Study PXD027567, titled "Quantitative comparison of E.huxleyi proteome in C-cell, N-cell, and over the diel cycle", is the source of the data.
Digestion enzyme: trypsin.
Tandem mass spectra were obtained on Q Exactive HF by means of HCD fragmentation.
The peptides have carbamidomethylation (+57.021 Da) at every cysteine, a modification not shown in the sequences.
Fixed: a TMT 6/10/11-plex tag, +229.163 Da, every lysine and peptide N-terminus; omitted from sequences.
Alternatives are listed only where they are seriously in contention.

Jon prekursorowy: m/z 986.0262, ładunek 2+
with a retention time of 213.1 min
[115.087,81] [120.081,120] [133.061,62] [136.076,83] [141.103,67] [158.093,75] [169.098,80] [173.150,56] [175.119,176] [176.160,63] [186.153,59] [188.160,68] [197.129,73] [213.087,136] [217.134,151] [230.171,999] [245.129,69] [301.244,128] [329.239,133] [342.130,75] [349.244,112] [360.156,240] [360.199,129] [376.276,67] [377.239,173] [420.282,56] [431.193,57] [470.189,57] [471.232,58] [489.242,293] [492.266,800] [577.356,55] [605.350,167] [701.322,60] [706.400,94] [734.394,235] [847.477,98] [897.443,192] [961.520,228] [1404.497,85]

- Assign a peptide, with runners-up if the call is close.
  FDLEINIPVPDEQGR 0.99

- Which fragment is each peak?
  immonium F (120.081) | y(1)-NH3 (158.093) | y(1) (175.119) | int(PV) (197.129) | int(PD) (213.087) | whole tag (230.171) | int(PDE) (342.130) | a(1) (349.244) | y(3) (360.199) | b(1) (377.239) | int(PDEQ) (470.189) | y(4)-H2O (471.232) | y(4) (489.242) | b(2) (492.266) | a(3) (577.356) | b(3) (605.350) | y(6) (701.322) | a(4) (706.400) | b(4) (734.394) | b(5) (847.477) | y(8) (897.443) | b(6) (961.520)

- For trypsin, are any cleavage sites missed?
  Missed cleavages: none.